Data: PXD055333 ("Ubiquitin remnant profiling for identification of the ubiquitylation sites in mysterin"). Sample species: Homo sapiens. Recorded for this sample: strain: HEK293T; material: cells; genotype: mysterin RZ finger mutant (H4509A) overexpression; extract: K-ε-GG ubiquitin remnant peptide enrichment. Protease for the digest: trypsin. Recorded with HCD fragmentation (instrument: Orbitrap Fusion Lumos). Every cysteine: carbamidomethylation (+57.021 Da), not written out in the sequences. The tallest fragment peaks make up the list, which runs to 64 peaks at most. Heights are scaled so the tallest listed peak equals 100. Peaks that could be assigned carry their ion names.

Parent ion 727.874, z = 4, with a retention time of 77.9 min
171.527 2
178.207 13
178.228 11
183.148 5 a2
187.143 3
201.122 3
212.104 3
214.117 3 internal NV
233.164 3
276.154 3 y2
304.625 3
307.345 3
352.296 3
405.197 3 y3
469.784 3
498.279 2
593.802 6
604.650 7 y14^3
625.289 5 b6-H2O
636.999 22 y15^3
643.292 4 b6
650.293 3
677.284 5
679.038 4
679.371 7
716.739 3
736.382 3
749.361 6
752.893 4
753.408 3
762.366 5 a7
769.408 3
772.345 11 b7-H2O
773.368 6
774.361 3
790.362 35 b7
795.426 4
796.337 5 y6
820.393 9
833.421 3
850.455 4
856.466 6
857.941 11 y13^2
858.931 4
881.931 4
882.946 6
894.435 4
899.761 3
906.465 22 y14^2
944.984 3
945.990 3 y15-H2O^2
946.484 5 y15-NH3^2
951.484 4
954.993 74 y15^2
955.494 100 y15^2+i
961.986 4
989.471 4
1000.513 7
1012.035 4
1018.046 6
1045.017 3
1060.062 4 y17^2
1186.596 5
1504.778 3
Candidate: LPDDTTFPLPPPRPK[GG]NVIFEDEEK [high, 90%]
Chemical formula: C132H202N32O42 | Calculated mass: 2907.4654 Da | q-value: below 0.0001 | Protein match: ADP-ribosylation factor-binding protein GGA1 (GGA1, Q9UJY5) | Residues: 151-174 | Organism: Homo sapiens | Order not fixed by the main ion series: L1-T6, P8-L9, P12-I18, F19-D21, E23-K24